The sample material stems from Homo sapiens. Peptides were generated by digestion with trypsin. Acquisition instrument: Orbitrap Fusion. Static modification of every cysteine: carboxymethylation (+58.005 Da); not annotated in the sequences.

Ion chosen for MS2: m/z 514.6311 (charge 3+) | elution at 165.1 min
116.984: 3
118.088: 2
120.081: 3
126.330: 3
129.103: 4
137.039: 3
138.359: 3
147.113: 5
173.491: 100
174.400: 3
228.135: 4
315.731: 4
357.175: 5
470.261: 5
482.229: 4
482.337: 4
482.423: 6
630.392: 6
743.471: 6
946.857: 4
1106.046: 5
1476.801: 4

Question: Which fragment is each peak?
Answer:
147.113 → y(1) +K
630.392 → y(5)
743.471 → y(6) +I
228.135 → b(2) +NL
357.175 → b(3) +E
470.261 → b(4) +L
129.103 → y(1)-H2O

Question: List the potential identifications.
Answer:
1. NLELLSEIEQLIK [99%]